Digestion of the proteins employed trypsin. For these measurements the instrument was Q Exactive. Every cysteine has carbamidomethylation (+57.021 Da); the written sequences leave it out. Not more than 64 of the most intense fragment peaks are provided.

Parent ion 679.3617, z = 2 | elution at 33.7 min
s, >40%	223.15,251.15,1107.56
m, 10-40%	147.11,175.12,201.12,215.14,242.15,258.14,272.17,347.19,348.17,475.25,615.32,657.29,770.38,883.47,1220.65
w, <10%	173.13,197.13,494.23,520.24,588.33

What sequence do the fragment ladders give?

Converting the precursor at m/z 679.3617 (2+) to neutral mass gives 1356.709 Da.

y series, read from the C-terminus, beginning at water plus a proton (19.018):
y1 147.11: +128.09 = K
y3 347.19: +200.08 = a gap consistent with A + E
y4 475.25: +128.06 = Q
y5 588.33: +113.08 = L/I
y(n) 1107.56: +519.23 = an unresolved gap
y(n) 1220.65: +113.09 = L/I
The last y ion falls 137.07 short of MH+, which corresponds to H

The b ladder begins at 1.007 (a proton) and is read from the N-terminus:
b2 251.15: +250.14 = a gap consistent with H + L/I
b4 494.23: +243.08 = a gap consistent with D + Q, or E + N
b5 657.29: +163.06 = Y
b6 770.38: +113.09 = L/I
b7 883.47: +113.09 = L/I

Sequence with mass gaps: HL[243.08 Da]YLLQ[200.08 Da]K. I and L are not distinguished.

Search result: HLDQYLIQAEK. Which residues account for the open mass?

Gap 243.08 -> DQ (243.086)
Gap 200.08 -> AE (200.080)
The peptide's calculated mass is 1356.704 Da.

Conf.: firm
Fragment matches: 147.11 (y1), 223.15 (a2), 242.15 (int IQ), 251.15 (b2), 258.14 (y2-H2O), 347.19 (y3), 348.17 (b3-H2O), 475.25 (y4), 494.23 (b4), 520.24 (int LDQY), 588.33 (y5), 657.29 (b5), 770.38 (b6), 883.47 (b7), 1107.56 (y9), 1220.65 (y10)